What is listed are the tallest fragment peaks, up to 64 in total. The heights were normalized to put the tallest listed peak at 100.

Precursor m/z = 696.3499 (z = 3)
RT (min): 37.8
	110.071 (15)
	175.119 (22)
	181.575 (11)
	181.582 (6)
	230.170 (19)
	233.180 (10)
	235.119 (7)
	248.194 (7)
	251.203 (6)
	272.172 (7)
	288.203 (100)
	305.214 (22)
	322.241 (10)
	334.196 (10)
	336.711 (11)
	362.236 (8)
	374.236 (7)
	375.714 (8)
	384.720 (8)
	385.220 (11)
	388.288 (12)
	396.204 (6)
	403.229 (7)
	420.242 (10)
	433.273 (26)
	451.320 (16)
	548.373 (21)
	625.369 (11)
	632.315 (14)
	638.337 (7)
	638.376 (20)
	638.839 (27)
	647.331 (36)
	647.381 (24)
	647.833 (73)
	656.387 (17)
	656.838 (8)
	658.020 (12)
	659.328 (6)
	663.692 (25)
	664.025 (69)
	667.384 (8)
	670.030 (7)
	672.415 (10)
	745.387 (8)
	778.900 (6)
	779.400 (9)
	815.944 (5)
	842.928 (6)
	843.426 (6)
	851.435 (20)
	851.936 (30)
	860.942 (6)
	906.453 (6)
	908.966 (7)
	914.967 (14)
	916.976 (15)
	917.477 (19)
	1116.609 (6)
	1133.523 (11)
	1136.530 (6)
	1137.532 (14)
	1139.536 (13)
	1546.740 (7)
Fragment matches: 175.12: y1; 288.20: y2; 403.23: y3; 672.42: y5; 336.71: y5^2; 362.24: b1; 433.27: b2; 667.38: b4; 334.20: b4^2; 385.22: y3-H2O; 778.90: y13-H3PO4^2; 375.71: b5-H3PO4^2; 659.33: b10-H3PO4^2; 851.44: b13-H3PO4^2; 663.69: prec-H3PO4^3; 110.07: immonium H; 305.21: intact tag; 779.40: y13-H3PO4^2 13C; 851.94: b13-H3PO4^2 13C
Candidates:
1) (tmtpro)-GAPHT(ph)VSHEDIRDLR [55%]
2) (tmtpro)-GAPHTVS(ph)HEDIRDLR [40%]
Same sequence; the site is what is uncertain.
Organism: Mus musculus

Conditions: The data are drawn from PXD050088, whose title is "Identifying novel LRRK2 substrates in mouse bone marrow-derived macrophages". Species of origin: Mus musculus. Experimental condition: material: bone marrow-derived macrophages. Protein cleavage by trypsin. Acquisition details: instrument Orbitrap Eclipse, fragmentation HCD.